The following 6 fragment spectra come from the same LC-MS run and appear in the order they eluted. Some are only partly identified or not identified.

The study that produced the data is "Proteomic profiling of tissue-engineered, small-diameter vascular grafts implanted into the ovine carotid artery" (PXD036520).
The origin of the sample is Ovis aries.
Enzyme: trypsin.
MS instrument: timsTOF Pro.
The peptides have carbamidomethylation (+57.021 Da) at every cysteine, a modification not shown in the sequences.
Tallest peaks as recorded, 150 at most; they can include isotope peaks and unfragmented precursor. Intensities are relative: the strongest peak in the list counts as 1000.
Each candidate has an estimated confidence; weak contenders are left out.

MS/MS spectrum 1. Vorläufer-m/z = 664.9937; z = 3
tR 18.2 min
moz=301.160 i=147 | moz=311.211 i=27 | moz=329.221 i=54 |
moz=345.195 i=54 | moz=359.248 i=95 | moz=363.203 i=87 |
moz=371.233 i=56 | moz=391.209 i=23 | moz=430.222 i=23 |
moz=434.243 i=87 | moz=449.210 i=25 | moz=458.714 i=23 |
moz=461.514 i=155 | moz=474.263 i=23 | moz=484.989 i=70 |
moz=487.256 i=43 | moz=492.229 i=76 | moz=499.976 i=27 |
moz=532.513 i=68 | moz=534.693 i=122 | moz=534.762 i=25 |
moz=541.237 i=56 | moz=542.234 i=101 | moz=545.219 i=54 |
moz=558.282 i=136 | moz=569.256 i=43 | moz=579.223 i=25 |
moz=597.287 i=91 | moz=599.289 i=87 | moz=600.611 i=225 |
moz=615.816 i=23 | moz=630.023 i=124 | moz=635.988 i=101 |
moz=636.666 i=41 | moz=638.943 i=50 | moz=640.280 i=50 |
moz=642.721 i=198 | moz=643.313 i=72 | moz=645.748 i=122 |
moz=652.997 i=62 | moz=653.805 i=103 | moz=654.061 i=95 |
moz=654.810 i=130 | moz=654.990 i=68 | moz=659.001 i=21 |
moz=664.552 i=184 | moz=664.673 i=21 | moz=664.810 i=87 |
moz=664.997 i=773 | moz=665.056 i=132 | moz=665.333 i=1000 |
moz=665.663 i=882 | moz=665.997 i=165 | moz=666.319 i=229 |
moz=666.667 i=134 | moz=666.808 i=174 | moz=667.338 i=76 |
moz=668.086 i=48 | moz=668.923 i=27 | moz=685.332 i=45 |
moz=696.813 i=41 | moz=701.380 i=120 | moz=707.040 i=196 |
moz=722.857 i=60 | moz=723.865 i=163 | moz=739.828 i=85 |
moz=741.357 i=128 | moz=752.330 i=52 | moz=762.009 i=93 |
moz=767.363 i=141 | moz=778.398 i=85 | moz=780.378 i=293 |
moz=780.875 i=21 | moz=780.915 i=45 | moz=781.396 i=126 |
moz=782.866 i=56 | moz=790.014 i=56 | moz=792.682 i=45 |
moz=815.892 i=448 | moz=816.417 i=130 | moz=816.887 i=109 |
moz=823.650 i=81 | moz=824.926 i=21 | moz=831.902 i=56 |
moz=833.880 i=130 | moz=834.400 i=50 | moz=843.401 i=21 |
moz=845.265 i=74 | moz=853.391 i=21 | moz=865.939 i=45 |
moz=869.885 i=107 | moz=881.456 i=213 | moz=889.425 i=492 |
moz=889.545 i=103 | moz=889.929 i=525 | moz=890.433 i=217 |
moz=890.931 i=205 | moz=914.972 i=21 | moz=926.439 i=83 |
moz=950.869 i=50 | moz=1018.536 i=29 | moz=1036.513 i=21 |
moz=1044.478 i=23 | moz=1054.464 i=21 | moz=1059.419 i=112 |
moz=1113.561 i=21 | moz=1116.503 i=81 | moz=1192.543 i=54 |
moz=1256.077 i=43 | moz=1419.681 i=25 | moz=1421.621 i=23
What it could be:
1) SKFADLSEAANRNN[Deamidated]DALR	0.40
2) SKFADLSEAANRN[Deamidated]NDALR	0.35
3) SKFADLSEAAN[Deamidated]RNNDALR	0.10
The doubt is over which residue is modified.
Marked peaks, assuming the first: b3-H2O 345.195, b3 363.203, y7²⁺ 430.222, b4 434.243, y4 474.263, y10²⁺ 558.282, y17³⁺ 635.988, precursor³⁺ 664.997, precursor³⁺ M+1 665.333, precursor³⁺ M+2 665.663, precursor³⁺ M+3 665.997, y6-H2O 685.332, y13²⁺ 722.857, y14²⁺ 780.378, y14²⁺ M+1 780.875, y15²⁺ 815.892, b16²⁺ 853.391, y16²⁺ 889.425, y16²⁺ M+1 889.929, y16²⁺ M+2 890.433, y16²⁺ M+3 890.931

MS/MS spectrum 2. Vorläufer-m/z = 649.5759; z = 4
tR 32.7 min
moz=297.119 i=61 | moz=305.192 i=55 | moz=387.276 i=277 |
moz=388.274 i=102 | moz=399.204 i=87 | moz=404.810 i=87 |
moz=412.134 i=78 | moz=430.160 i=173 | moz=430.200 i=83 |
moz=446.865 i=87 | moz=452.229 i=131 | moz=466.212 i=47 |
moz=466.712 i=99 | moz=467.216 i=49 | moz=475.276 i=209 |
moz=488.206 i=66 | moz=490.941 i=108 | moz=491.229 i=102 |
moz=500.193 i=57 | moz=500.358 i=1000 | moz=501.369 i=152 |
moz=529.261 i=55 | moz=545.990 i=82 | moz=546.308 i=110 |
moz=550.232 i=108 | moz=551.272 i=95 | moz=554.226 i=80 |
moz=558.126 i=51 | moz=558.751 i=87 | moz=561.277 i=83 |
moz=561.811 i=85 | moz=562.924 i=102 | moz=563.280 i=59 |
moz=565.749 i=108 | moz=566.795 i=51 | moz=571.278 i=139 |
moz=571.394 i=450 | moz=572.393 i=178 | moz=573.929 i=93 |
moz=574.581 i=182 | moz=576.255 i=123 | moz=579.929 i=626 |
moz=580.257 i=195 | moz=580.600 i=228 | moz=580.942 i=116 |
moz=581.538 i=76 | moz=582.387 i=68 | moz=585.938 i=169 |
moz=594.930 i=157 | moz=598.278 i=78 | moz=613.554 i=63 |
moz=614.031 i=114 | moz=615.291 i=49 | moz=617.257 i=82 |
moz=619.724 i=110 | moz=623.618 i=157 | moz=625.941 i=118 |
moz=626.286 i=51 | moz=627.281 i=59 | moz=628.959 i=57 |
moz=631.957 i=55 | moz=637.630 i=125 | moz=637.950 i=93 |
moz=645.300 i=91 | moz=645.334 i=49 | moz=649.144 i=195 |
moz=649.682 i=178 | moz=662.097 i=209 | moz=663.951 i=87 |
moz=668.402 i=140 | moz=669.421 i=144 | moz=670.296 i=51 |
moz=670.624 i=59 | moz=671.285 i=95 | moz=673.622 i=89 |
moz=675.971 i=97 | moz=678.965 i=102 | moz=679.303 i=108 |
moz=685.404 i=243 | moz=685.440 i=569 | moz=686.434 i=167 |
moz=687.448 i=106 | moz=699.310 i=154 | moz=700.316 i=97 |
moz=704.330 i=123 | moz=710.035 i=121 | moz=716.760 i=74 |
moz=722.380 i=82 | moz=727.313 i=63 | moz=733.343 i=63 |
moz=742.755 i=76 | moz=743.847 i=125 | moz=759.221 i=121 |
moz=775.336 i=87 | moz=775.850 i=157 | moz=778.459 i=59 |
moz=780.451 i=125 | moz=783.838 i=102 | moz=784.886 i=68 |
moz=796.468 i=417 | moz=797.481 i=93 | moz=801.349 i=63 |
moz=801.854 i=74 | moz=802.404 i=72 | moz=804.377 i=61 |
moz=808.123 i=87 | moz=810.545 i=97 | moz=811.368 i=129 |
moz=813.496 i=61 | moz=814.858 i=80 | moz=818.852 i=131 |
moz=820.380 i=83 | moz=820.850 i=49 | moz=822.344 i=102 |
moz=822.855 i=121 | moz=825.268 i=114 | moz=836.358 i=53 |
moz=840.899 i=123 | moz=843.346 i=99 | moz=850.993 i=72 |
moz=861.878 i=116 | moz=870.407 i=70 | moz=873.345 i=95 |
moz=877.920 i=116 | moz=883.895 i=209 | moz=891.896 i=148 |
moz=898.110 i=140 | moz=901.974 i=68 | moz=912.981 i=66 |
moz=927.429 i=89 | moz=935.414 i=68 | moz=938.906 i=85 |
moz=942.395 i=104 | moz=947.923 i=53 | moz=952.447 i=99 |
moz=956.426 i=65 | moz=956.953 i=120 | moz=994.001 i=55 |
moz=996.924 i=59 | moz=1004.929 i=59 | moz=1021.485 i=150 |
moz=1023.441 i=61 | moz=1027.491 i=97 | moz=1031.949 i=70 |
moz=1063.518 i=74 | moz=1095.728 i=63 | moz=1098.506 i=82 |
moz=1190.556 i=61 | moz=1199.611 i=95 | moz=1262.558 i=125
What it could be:
1) [Carbamyl]-KNCELFEKHGEYGFQNALIVR	0.15
2) K[Carbamyl]NCELFEKHGEYGFQNALIVR	0.15
3) KNCELFEK[Carbamyl]HGEYGFQNALIVR	0.10
The doubt is over which residue is modified.
Marked peaks, assuming the first: y3 387.276, internal EKHG 452.229, y4 500.358, internal CELF 550.232, y5 571.394, y5 M+1 572.393, b14³⁺ 594.930, b9²⁺ 615.291, b15³⁺ 637.630, y6-NH3 668.402, b5-NH3 671.285, y6 685.440, b17³⁺ 699.310, y7-NH3 796.468, y7 813.496, b14²⁺ 891.896

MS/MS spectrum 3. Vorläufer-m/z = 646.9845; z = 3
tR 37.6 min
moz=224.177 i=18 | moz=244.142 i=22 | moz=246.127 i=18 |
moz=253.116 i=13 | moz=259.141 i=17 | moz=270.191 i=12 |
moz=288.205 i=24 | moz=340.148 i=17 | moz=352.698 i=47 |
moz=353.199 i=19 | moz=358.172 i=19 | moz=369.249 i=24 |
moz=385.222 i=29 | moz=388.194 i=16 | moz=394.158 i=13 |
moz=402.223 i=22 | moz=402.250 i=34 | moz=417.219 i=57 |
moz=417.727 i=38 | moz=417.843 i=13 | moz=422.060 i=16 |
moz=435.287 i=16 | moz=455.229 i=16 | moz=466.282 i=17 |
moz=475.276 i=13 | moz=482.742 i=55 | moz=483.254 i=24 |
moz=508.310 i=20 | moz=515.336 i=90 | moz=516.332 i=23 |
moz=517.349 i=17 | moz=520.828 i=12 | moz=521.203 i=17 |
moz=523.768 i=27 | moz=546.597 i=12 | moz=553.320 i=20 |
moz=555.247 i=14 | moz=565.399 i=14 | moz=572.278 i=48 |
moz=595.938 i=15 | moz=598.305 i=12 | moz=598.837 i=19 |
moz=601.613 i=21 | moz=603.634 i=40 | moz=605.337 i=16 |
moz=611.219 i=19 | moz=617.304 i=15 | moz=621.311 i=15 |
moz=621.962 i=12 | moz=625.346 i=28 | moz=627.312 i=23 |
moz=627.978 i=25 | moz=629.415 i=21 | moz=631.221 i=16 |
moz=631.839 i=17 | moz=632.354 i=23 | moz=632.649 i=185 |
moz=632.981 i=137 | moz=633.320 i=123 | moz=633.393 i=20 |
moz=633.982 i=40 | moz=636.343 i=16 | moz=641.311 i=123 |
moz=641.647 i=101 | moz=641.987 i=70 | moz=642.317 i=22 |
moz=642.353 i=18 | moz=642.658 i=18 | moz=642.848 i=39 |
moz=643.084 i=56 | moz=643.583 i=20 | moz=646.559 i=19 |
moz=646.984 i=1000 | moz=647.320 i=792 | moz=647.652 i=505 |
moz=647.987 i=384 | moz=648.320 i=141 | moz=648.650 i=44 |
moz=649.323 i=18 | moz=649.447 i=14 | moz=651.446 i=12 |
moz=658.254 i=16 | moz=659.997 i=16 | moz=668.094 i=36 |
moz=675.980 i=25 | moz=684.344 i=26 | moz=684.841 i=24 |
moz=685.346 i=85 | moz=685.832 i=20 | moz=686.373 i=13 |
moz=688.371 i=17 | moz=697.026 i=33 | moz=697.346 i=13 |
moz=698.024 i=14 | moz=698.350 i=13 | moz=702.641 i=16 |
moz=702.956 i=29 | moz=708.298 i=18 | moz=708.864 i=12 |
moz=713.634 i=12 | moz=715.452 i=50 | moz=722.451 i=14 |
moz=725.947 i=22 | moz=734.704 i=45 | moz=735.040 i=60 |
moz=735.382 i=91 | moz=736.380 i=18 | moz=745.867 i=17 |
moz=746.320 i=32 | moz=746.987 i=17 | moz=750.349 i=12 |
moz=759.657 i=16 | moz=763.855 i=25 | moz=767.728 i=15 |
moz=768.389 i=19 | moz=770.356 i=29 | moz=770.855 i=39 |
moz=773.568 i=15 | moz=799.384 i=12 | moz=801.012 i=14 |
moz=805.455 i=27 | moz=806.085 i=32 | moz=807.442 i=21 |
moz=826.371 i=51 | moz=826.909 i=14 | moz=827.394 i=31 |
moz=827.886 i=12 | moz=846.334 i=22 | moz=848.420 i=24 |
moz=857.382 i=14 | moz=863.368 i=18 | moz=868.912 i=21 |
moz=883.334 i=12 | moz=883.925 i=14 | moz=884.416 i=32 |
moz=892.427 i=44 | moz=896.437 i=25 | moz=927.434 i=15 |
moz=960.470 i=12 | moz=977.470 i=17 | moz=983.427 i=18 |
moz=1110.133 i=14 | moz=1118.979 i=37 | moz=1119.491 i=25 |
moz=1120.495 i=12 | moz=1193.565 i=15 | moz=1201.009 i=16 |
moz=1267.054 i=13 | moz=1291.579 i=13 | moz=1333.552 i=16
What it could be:
1) [Carbamyl]-SRLGDLYEEEMRELR	0.75
Marked peaks: y2-H2O 270.191, y2 288.205, y5²⁺ 352.698, y5²⁺ M+1 353.199, y6²⁺ 417.219, b5-NH3 555.247, b5 572.278, y14³⁺ 603.634, precursor-NH3³⁺ 641.311, precursor-NH3³⁺ M+1 641.647, precursor-NH3³⁺ M+2 641.987, precursor-NH3³⁺ M+3 642.317, precursor³⁺ 646.984, precursor³⁺ M+1 647.320, precursor³⁺ M+2 647.652, precursor³⁺ M+3 647.987, y10²⁺ 684.344, y10²⁺ M+1 684.841, y5-H2O 686.373, y12²⁺ 770.356, y12²⁺ M+1 770.855, b13²⁺ 826.371, y13²⁺ 826.909, b7 848.420, y14-NH3²⁺ 896.437, b8 977.470

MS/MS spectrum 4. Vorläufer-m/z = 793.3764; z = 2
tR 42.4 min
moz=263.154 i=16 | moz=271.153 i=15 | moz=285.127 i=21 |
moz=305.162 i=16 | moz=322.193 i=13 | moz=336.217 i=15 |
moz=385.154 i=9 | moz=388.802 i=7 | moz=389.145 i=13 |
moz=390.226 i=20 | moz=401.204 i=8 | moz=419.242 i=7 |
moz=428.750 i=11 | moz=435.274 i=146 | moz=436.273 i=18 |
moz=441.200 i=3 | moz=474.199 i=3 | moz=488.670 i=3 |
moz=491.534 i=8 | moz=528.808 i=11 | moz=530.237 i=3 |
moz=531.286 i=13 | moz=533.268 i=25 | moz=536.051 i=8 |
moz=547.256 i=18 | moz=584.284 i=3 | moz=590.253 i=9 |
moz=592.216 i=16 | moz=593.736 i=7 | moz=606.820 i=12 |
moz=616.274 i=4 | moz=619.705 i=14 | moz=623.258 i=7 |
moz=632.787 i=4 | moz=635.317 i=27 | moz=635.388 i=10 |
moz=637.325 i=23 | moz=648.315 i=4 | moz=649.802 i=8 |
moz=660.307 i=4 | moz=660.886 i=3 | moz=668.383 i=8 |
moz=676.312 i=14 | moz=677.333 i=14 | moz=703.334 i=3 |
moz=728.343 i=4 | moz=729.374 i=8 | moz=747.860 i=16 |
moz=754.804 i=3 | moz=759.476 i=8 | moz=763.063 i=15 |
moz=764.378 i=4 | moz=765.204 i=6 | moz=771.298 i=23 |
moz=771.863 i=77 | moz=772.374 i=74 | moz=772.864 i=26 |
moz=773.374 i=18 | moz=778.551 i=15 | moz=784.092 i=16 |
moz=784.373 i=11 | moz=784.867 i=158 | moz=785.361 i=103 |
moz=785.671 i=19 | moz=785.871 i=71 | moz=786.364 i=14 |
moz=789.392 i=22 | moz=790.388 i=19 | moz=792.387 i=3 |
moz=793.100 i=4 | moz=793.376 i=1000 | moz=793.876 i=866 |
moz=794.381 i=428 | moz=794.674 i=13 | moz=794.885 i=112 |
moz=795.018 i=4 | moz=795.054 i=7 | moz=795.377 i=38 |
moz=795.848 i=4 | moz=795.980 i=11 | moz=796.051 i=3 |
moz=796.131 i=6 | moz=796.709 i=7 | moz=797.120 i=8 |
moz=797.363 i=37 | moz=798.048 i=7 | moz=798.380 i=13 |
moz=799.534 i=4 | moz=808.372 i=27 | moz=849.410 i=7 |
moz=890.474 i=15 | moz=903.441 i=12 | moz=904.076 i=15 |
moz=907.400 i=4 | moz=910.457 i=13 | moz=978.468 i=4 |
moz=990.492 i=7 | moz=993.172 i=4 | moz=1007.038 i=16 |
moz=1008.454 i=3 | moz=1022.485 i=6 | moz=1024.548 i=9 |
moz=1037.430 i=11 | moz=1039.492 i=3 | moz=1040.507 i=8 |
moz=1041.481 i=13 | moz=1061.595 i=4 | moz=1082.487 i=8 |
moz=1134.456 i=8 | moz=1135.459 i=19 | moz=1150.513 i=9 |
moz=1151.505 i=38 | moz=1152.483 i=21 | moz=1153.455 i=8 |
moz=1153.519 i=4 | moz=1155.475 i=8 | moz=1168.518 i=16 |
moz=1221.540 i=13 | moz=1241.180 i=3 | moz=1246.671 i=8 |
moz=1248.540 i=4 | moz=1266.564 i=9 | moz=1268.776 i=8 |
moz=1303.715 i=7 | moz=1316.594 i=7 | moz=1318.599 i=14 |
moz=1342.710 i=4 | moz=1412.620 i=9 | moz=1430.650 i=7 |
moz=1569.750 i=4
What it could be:
1) [Carbamyl]-ARFEELCSDLFR	0.80
Marked peaks: b2 271.153, y2-NH3 305.162, y2 322.193, a3 390.226, y3 435.274, y3 M+1 436.273, b4-NH3 530.237, y4-NH3 533.268, b4 547.256, b10²⁺ 632.787, y5 637.325, a5 648.315, y10-NH3²⁺ 649.802, b5 676.312, precursor-H2O²⁺ 784.373, precursor-NH3²⁺ 784.867, b6 789.392, precursor²⁺ 793.376, precursor²⁺ M+1 793.876, precursor²⁺ M+2 794.381, precursor²⁺ M+3 794.885, y6 797.363, y7 910.457, y8-NH3 1022.485, y8 1039.492, b9-NH3 1134.456, y9-H2O 1150.513, y9-NH3 1151.505, y9 1168.518

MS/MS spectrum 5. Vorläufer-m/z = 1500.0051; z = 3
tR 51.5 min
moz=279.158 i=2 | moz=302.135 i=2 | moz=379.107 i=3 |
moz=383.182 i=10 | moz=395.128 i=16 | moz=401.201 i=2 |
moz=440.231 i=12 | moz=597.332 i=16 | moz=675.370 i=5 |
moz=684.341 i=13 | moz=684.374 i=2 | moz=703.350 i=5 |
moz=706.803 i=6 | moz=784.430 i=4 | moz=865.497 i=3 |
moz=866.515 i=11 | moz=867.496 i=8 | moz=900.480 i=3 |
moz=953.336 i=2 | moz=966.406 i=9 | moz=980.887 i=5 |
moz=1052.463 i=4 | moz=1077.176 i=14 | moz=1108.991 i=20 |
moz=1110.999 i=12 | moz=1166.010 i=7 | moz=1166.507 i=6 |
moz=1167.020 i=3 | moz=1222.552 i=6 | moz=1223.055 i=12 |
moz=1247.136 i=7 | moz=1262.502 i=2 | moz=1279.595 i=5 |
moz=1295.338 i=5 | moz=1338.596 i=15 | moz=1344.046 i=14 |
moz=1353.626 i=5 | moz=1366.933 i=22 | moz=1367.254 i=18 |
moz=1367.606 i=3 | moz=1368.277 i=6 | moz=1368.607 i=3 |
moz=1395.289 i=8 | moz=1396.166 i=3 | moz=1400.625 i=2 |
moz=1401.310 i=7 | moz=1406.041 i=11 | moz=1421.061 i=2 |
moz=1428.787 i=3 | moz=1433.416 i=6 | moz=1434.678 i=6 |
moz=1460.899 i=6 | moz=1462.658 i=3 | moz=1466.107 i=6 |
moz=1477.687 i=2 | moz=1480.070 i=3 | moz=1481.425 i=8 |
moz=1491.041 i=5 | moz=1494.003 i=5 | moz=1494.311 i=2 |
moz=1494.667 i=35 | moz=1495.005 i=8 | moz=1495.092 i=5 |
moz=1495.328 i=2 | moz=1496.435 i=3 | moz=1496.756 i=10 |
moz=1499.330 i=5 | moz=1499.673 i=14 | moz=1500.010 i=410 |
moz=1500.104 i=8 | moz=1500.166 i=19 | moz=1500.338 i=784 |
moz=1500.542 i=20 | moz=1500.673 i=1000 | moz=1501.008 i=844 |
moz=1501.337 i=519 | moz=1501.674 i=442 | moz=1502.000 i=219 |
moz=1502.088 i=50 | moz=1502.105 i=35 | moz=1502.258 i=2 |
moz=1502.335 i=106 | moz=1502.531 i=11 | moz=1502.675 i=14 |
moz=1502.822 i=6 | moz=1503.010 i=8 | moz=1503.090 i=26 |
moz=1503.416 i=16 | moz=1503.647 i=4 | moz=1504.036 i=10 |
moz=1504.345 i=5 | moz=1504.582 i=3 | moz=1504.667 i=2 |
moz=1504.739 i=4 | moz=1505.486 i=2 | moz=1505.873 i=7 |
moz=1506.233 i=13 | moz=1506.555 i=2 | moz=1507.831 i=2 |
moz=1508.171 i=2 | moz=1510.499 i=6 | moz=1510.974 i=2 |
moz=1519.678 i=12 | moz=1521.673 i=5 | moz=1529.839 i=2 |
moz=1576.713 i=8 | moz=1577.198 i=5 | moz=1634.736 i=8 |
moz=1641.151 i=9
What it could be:
1) ATEVPVSWESFNNGDCFILDLGN[Deamidated]DIYQWCGSNSNRFER	0.20
2) ATEVPVSWESFNNGDCFILDLGNDIYQ[Deamidated]WCGSNSNRFER	0.15
3) ATEVPVSWESFNNGDCFILDLGNDIYQWCGSN[Deamidated]SNRFER	0.10
4) ATEVPVSWESFNNGDCFILDLGNDIYQWCGSNSN[Deamidated]RFER	0.10
The doubt is over which residue is modified.
Marked peaks, assuming the first: b3 302.135, b4 401.201, b6 597.332, y5-H2O 703.350, y11²⁺ 706.803, y17²⁺ 1052.463, y18²⁺ 1108.991, y20²⁺ 1223.055, y21²⁺ 1279.595, precursor-H2O³⁺ 1494.003, precursor-NH3³⁺ 1494.311, precursor³⁺ 1500.010, precursor³⁺ M+1 1500.338, precursor³⁺ M+2 1500.673, precursor³⁺ M+3 1501.008

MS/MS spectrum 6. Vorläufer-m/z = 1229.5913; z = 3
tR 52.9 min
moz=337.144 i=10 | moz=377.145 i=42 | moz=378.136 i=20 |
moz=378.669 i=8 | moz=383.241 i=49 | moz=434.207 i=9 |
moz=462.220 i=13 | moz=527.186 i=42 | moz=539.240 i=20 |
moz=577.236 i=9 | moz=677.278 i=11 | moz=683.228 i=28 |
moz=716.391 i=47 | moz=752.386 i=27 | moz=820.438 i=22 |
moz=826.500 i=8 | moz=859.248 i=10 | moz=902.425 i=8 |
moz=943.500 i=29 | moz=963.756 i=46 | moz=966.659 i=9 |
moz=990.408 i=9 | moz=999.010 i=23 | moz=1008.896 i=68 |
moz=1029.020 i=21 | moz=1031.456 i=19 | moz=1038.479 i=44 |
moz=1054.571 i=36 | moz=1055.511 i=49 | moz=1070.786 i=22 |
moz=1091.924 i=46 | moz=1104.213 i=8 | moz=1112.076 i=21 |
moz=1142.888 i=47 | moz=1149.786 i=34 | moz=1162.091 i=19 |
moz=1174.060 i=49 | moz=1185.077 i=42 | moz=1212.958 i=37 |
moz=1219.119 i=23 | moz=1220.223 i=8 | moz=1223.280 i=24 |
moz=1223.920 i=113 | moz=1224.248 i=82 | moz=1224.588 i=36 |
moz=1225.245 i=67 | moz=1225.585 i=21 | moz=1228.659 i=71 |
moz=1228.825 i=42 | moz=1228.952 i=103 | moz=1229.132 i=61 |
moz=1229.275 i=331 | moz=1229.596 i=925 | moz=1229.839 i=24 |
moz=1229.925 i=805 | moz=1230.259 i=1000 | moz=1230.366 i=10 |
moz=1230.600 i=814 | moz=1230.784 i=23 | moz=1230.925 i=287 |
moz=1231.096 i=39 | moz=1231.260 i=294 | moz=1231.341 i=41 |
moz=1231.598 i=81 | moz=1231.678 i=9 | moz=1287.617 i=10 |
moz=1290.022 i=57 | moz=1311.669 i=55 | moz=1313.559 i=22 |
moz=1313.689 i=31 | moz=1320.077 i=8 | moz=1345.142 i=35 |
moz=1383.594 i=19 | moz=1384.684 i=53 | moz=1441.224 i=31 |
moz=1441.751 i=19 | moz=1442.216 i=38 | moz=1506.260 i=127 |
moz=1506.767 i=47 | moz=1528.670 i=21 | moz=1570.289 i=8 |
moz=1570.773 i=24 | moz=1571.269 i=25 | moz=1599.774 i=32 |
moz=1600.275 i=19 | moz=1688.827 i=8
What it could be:
1) FN[Deamidated]DLGEENFQGLVLIAFSQYLQQCPFDEHVK	0.25
2) FNDLGEENFQGLVLIAFSQYLQQCPFDEHVK via the M+1 peak	0.15
3) FNDLGEENFQ[Deamidated]GLVLIAFSQYLQQCPFDEHVK	0.05
Marked peaks, assuming the first: b3 378.136, y3 383.241, b6 677.278, y8 1031.456, y17²⁺ 1055.511, precursor-NH3³⁺ 1223.920, precursor-NH3³⁺ M+1 1224.248, precursor-NH3³⁺ M+2 1224.588, precursor³⁺ 1229.596, precursor³⁺ M+1 1229.925, precursor³⁺ M+2 1230.259, precursor³⁺ M+3 1230.600, y24²⁺ 1441.224